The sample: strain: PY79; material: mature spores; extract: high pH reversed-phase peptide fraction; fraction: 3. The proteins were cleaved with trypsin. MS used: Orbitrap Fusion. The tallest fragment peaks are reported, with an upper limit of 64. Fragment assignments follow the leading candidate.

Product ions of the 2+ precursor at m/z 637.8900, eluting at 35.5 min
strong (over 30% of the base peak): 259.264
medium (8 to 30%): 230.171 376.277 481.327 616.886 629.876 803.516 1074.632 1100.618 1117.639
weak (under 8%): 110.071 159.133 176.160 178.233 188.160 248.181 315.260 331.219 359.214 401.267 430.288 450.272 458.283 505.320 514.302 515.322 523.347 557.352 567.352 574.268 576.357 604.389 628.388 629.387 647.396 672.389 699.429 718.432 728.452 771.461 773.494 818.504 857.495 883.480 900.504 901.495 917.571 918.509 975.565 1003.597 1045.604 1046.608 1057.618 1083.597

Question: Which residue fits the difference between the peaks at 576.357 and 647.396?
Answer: The interval measures 71.039 and matches alanine (A), residue mass 71.037.

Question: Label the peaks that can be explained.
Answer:
230.171 → cleaved tag
331.219 → a1
359.214 → b1
376.277 → y1
430.288 → a2
450.272 → y7-NH3²⁺
458.283 → b2
505.320 → y2
557.352 → b3
576.357 → y3
628.388 → b4
629.387 → y4-H2O
647.396 → y4
699.429 → b5
718.432 → y5

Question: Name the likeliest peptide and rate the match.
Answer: (tmt)-EVVAAAEK(tmt) (prob. 0.99)

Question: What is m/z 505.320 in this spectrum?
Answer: The peak at m/z 505.320 is assigned to y2, which represents the last 2 residues (EK), charge 1+.

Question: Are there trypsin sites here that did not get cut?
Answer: None present.

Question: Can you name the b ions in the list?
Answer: b1, b2, b3, b4 and b5.